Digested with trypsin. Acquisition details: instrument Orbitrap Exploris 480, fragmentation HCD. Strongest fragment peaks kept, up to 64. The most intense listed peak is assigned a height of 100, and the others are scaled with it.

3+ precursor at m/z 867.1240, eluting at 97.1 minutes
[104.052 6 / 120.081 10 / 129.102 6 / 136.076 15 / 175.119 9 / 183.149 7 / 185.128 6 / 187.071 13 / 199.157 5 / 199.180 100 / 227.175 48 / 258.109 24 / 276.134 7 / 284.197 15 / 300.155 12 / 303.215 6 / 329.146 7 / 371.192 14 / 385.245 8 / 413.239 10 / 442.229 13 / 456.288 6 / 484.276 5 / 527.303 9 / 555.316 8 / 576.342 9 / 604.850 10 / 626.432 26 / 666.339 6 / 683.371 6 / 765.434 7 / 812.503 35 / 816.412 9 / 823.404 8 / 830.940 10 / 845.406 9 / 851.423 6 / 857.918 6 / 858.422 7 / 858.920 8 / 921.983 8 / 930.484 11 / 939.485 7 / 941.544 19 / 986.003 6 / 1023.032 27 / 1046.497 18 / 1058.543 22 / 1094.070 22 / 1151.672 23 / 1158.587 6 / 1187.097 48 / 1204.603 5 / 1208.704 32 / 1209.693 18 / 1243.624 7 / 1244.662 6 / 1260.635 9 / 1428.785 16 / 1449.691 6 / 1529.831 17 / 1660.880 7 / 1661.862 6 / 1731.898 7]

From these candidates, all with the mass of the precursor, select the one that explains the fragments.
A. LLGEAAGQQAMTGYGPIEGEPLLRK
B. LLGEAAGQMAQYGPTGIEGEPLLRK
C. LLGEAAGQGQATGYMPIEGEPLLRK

A (LLGEAAGQQAMTGYGPIEGEPLLRK).

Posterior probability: 99%
Explained peaks:
  104.052 M immonium
  129.102 y1-H2O
  136.076 Y immonium
  187.071 internal GE
  199.180 a2
  227.175 b2
  258.109 internal GEA
  284.197 b3
  300.155 internal LGE
  303.215 y2
  329.146 internal GEAA
  371.192 internal LGEA
  385.245 a4
  413.239 b4
  484.276 b5
  555.316 b6
  576.342 y10++
  604.850 y11++
  626.432 y5
  765.434 y14++
  812.503 y7
  830.940 y15++
  851.423 b9-NH3
  921.983 y17-NH3++
  930.484 y17++
  939.485 b10
  941.544 y8
  986.003 y18-NH3++
  1023.032 y19++
  1058.543 y20++
  1094.070 y21++
  1151.672 y10
  1158.587 y22++
  1187.097 y23++
  1208.704 y11
  1243.624 y24++
  1428.785 y13
  1529.831 y14
  1660.880 y15
  1731.898 y16